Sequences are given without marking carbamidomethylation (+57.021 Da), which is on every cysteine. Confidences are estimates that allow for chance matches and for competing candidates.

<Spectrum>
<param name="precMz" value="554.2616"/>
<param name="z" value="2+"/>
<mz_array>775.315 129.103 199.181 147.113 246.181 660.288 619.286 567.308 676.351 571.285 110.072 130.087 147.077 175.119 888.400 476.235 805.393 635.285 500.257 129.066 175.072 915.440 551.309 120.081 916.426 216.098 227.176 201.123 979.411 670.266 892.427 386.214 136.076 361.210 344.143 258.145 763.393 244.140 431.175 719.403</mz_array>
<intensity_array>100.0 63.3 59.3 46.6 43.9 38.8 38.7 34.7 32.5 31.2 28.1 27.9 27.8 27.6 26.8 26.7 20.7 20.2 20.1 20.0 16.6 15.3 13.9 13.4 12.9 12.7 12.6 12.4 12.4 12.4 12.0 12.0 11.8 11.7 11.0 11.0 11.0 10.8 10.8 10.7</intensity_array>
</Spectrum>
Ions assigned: 129.103 is y1-H2O, 130.087 is y1-NH3, 147.077 is a2, 147.113 is y1, 175.072 is b2, 246.181 is y2, 344.143 is internal IDD, 361.210 is y3, 431.175 is internal SIDD, 476.235 is y4, 676.351 is y6, 805.393 is y7, 915.440 is y8-H2O, 916.426 is y8-NH3
Leading candidate: SSQESIDDVK, probability 99%
Modified residues: none | Elemental formula: C44H74N12O21 | Share of listed intensity explained: 37% | Cleavages seen: 7 of 9 | Residues whose order the peaks leave open: S5-I6

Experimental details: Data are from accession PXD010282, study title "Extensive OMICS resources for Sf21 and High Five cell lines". Organisms in this study: Spodoptera frugiperda and Trichoplusia ni. Digested with trypsin. These are deconvoluted peaks, so an ion of higher charge, the precursor included, can appear at its 1+ m/z.